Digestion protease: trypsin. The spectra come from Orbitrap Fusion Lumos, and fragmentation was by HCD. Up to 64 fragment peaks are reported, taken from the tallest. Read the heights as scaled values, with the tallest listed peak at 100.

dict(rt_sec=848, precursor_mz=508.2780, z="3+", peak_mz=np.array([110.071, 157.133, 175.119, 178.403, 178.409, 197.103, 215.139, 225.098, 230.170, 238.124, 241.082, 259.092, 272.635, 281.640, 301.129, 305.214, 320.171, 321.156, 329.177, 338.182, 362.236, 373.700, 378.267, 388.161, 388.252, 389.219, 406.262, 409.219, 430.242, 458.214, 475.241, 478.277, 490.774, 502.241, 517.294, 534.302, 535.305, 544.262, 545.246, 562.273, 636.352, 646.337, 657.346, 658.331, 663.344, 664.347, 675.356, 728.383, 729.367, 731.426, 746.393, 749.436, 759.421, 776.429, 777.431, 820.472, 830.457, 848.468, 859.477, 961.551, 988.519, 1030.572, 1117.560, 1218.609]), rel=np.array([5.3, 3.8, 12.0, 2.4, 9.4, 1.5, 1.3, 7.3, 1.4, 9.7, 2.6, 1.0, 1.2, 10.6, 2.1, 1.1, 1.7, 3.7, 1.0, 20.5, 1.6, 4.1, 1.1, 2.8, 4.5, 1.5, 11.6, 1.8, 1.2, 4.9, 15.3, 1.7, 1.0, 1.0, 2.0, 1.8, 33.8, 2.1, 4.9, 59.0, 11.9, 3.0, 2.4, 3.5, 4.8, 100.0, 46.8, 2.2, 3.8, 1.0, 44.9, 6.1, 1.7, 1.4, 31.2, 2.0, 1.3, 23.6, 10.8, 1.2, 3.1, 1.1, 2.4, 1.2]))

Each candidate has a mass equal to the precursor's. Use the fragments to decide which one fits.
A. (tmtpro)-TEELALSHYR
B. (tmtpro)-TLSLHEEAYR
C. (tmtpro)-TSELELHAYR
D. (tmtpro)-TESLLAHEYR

A, sequence (tmtpro)-TEELALSHYR. The b and y ions that match come to 19 for A, 5 for B, 5 for C and 6 for D.

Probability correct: 99%
Interpreted peaks: 110.071 Imm-H, 175.119 y(1), 197.103 int(SH-28), 225.098 int(SH), 238.124 y(3)^2, 241.082 int(EE-18), 259.092 int(EE), 272.635 y(4)-18^2, 281.640 y(4)^2, 301.129 int(HY), 305.214 tag ion, 320.171 y(2)-18, 321.156 y(2)-17, 329.177 y(5)-18^2, 338.182 y(2), 373.700 y(6)^2, 378.267 a(1), 388.161 int(SHY), 406.262 b(1), 409.219 int(ALSH), 430.242 y(7)^2, 458.214 y(3)-17, 475.241 y(3), 517.294 b(2)-18, 535.305 b(2), 544.262 y(4)-18, 545.246 y(4)-17, 562.273 y(4), 636.352 a(3), 646.337 b(3)-18, 657.346 y(5)-18, 658.331 y(5)-17, 664.347 b(3), 675.356 y(5), 728.383 y(6)-18, 729.367 y(6)-17, 746.393 y(6), 749.436 a(4), 759.421 b(4)-18, 777.431 b(4), 820.472 a(5), 830.457 b(5)-18, 848.468 b(5), 859.477 y(7), 961.551 b(6), 988.519 y(8), 1030.572 b(7)-18, 1117.560 y(9)